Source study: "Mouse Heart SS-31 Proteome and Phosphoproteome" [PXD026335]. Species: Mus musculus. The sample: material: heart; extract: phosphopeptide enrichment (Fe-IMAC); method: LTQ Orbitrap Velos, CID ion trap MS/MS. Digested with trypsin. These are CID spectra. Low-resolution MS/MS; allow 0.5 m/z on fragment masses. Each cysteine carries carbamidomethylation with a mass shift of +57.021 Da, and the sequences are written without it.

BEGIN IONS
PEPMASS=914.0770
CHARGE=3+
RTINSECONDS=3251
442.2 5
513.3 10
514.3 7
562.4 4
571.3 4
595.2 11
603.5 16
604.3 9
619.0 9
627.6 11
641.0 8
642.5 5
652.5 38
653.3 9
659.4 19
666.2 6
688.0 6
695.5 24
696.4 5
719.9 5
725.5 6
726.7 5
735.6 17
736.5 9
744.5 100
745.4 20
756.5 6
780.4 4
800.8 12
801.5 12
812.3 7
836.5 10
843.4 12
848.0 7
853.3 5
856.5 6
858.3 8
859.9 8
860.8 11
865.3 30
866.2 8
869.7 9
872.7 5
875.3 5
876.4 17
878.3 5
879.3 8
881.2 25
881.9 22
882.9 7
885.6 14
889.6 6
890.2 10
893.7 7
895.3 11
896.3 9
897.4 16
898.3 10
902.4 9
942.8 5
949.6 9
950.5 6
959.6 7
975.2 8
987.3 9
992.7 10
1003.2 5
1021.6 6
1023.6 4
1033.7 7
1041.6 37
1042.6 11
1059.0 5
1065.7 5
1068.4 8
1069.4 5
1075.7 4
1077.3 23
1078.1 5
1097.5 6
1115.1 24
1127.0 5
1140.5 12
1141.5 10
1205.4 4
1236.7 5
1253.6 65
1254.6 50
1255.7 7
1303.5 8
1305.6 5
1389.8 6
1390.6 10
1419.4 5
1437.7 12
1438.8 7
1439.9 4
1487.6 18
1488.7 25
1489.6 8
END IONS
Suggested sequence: SKDQEAPSPEALPSPGQES(ph)PDGPSPR
Confidence in the match: 98%
Close rivals: -
Modified residues: phosphorylation on S19; Chemical formula: C111H175N32O47P; Precursor error: +2.4 ppm; Matched intensity: 45%; Species: Mus musculus; Residues the ladder does not order: S1-E5, P9-E10, P15-S19, P20-D21, G22-R26
Annotation: {"513.3": "y(5)+", "725.5": "y(7)+ +PD", "1303.5": "y(12)+", "652.5": "y(12)++", "1390.6": "y(13)+ +S", "1487.6": "y(14)+ +P", "744.5": "y(14)++", "800.8": "y(15)++ +L", "836.5": "y(16)++ +A", "949.6": "y(18)++ +PE", "1041.6": "y(20)++ +PS", "1077.3": "y(21)++ +A", "659.4": "b(6)+", "756.5": "b(7)+ +P", "843.4": "b(8)+ +S", "1140.5": "b(11)+ +PEA", "1253.6": "b(12)+ +L", "627.6": "b(12)++", "1437.7": "b(14)+ +PS", "875.3": "y(8)-NH3+", "442.2": "b(4)-NH3+", "959.6": "b(19)-H3PO4++", "1065.7": "b(21)-H3PO4++", "992.7": "y(20)-H3PO4++ or y(19)++", "881.9": "precursor-H3PO4+++", "1254.6": "b(12)+ iso1", "1438.8": "b(14)+ iso1"}